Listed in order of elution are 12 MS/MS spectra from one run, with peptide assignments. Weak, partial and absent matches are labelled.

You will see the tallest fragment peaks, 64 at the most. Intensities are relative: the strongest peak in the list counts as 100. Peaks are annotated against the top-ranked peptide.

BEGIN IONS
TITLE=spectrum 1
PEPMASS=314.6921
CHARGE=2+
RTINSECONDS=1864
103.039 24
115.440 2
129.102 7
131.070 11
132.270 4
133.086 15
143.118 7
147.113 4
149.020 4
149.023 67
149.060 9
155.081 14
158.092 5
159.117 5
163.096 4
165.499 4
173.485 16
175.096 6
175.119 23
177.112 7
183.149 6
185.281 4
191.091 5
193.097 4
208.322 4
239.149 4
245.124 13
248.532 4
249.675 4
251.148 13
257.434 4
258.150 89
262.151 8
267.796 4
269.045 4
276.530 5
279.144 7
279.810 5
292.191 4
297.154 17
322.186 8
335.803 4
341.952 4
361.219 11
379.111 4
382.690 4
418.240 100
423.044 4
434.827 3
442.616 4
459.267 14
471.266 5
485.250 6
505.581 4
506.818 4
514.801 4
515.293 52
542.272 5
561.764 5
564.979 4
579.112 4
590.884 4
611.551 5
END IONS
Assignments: no ion series assigned
Rank 1: unidentified

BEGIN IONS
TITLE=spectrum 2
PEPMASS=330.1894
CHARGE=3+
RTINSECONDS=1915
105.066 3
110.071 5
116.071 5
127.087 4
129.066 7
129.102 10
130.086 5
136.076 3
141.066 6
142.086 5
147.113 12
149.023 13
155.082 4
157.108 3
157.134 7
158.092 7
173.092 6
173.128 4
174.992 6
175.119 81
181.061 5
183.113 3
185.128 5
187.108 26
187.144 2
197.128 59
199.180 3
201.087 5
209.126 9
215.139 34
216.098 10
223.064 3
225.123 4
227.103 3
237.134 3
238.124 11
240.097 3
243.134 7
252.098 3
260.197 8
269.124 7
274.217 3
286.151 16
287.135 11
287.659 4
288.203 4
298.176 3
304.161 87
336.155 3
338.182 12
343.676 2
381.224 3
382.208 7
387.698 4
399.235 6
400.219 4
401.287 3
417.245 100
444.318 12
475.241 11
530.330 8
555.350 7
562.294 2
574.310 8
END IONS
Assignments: no ion series assigned
Rank 1: no peptide assigned

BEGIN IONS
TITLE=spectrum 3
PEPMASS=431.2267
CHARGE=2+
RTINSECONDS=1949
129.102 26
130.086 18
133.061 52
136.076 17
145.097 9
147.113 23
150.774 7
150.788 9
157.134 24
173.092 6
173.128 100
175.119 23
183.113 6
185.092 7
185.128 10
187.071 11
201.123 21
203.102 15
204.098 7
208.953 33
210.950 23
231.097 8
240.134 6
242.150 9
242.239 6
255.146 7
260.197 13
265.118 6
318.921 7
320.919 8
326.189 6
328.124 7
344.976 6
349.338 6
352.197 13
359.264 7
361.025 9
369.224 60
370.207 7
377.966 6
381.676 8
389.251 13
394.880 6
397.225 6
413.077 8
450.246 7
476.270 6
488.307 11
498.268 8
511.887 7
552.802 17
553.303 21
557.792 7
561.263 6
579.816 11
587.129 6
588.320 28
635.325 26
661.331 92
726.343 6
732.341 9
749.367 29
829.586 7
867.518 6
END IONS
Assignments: 136.08 is imm(Y); 173.13 is a2; 175.12 is y1; 183.11 is b2-H2O; 201.12 is b2; 255.15 is y2-NH3; 352.20 is y3-NH3; 369.22 is y3; 498.27 is y4; 661.33 is y5
Rank 1: TVYEPPR
Conf.: 60%
Not ruled out: none in contention

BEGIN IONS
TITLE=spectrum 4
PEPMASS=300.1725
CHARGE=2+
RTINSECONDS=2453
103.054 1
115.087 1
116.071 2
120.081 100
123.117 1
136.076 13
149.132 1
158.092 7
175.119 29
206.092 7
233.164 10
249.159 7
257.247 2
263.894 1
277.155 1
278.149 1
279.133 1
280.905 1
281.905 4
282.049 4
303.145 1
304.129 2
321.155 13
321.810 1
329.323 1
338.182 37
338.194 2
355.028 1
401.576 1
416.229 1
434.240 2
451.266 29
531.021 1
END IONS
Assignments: no ion series assigned
Rank 1: unknown

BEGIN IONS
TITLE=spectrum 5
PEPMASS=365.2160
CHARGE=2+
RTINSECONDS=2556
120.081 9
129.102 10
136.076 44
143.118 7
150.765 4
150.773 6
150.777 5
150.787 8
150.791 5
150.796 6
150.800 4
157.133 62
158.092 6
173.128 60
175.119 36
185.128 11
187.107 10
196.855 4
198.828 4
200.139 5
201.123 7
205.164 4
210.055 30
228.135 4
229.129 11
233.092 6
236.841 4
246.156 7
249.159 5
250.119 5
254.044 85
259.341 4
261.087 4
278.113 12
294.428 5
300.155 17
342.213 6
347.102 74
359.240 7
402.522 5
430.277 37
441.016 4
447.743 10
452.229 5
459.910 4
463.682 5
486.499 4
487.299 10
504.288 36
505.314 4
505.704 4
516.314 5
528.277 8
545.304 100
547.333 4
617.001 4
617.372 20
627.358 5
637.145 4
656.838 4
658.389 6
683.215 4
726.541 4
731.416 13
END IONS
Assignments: 157.13 is a2; 158.09 is y1-NH3; 175.12 is y1; 185.13 is b2; 229.13 is y2-NH3; 246.16 is y2; 300.16 is b3; 342.21 is y3-NH3; 359.24 is y3; 430.28 is y4; 528.28 is y5-NH3; 545.30 is y5; 658.39 is y6
Rank 1: ALDALAR
Conf.: 85%
Not ruled out: AIDAAIR [10%]
More than one peptide fits the precursor and some of the fragments.
Theoretical neutral mass: 728.4181 Da | Precursor error: -0.9 ppm | Share of listed intensity explained: 34% | Bonds covered: 6 of 6

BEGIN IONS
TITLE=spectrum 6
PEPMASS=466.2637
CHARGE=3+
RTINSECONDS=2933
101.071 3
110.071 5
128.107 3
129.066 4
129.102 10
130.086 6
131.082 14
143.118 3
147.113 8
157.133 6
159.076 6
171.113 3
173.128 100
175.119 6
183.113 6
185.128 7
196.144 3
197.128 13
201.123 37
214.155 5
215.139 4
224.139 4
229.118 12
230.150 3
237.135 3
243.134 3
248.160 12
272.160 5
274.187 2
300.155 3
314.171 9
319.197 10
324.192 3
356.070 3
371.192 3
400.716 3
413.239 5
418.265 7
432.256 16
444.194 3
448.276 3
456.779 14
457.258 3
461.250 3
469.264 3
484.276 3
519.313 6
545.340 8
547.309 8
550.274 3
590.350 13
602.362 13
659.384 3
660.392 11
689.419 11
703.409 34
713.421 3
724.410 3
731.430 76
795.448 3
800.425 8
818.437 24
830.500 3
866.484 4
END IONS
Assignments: no ion series assigned
Rank 1: unidentified
Several fragments fit a peptide of similar m/z: TVALEVATK, charge 2, m/z 466.28; its peaks: 147.11 is y1; 201.12 is b2; 248.16 is y2; 272.16 is b3; 319.20 is y3; 418.27 is y4; 547.31 is y5; 660.39 is y6; 731.43 is y7; 830.50 is y8

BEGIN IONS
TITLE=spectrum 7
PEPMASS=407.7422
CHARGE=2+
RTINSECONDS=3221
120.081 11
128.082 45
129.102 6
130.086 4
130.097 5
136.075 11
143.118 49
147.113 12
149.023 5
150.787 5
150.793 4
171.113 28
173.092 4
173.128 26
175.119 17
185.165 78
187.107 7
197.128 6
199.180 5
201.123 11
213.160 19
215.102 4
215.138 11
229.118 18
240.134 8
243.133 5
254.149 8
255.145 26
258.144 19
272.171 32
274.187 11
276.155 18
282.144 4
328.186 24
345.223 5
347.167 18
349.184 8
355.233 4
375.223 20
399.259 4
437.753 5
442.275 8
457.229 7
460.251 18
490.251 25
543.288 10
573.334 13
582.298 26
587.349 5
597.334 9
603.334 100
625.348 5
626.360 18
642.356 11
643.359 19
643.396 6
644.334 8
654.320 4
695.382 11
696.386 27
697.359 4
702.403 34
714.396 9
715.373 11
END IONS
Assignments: 143.12 is a2; 171.11 is b2; 175.12 is y1; 347.17 is y3; 355.23 is b4; 460.25 is y4; 573.33 is y5; 626.36 is y6-H2O
Rank 1: VAAILGDR
Conf.: 80%
Not ruled out: none in contention

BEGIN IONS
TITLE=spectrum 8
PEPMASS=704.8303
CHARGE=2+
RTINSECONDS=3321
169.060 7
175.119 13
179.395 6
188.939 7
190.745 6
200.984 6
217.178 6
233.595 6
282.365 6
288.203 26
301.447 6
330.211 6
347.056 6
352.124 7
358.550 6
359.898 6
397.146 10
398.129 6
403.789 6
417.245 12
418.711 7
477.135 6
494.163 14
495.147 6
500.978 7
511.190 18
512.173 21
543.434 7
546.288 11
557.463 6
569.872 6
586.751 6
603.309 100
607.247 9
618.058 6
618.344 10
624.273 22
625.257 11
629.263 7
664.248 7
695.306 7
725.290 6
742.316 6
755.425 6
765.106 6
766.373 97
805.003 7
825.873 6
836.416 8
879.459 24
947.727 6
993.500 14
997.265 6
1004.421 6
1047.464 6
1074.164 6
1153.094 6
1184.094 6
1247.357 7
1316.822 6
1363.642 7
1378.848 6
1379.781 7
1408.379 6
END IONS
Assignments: no ion series assigned
Rank 1: none found

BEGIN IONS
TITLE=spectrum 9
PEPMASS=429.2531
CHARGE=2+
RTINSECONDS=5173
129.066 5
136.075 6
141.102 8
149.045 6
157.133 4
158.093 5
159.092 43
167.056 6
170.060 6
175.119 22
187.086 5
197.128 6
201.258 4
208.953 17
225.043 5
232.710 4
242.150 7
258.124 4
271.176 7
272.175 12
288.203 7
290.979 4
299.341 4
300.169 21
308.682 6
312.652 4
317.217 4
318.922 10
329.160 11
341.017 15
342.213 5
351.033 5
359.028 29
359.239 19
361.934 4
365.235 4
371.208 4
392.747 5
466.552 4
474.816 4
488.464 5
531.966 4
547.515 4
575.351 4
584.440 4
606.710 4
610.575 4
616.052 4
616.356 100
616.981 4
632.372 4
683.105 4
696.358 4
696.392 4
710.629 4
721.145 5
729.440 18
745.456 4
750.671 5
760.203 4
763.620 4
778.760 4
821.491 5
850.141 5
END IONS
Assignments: 129.07 is b2; 158.09 is y1-NH3; 159.09 is imm(W); 175.12 is y1; 242.15 is b3; 258.12 is internal-WA; 271.18 is y2-NH3; 288.20 is y2; 300.17 is y5-NH3++; 308.68 is y5++; 329.16 is internal-WAA; 342.21 is y3-NH3; 359.24 is y3; 371.21 is internal-ALW; 616.36 is y5; 729.44 is y6
Rank 1: GALWAALR
Conf.: 65%
Not ruled out: none in contention

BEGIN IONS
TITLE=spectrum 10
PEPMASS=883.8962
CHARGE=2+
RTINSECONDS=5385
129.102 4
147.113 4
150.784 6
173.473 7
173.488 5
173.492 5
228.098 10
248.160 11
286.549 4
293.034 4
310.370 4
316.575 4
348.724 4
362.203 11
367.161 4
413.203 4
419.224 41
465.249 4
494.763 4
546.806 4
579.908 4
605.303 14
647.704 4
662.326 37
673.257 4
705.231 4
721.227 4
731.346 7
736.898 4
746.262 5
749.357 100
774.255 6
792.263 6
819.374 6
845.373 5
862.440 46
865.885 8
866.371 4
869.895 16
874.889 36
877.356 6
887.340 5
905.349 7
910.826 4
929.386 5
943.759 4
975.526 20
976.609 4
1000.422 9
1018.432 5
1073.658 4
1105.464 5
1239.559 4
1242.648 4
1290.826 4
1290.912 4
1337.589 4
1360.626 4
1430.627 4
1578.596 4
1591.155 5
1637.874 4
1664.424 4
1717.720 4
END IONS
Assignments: no ion series assigned
Rank 1: not identified

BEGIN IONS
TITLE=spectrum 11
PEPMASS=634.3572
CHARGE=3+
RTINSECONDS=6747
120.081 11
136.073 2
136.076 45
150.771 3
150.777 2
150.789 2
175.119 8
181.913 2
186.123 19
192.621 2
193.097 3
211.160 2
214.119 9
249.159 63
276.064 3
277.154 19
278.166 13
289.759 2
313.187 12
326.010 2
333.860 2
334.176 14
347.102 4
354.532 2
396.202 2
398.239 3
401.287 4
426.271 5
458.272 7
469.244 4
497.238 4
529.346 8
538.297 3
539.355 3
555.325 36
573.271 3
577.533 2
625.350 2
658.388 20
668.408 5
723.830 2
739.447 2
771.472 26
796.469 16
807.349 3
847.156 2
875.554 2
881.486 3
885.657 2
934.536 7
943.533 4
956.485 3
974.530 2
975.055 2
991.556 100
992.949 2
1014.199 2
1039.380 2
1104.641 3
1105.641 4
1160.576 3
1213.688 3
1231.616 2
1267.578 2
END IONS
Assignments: no ion series assigned
Rank 1: not identified

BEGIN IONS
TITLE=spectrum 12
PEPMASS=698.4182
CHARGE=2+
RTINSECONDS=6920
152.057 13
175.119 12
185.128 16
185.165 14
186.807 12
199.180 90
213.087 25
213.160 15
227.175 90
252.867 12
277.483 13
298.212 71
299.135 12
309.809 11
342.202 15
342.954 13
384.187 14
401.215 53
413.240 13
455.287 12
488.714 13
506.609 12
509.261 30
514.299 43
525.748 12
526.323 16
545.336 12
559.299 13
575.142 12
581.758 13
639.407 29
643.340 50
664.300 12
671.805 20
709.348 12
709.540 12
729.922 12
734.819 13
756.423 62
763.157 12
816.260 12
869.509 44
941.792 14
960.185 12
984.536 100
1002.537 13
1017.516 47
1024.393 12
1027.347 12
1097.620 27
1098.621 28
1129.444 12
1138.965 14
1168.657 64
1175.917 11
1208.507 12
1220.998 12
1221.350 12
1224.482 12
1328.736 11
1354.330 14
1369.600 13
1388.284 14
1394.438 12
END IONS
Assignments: no ion series assigned
Rank 1: no confident match
Several fragments fit a peptide of similar m/z: LLALDIIELPER, charge 2, m/z 697.92; its peaks: 175.12 is y1; 227.18 is b2; 298.21 is b3; 401.22 is y3; 514.30 is y4; 526.32 is b5; 639.41 is b6; 643.34 is y5; 756.42 is y6; 869.51 is y7; 984.54 is y8; 1097.62 is y9; 1168.66 is y10

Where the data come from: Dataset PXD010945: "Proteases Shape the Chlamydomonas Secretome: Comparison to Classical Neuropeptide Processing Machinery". Biological source: Chlamydomonas reinhardtii. Conditions of this sample: material: soluble secretome of mating gametes; extract: SDS-PAGE gel slice, tryptic digest. Protease for the digest: trypsin. Spectra from Orbitrap Fusion.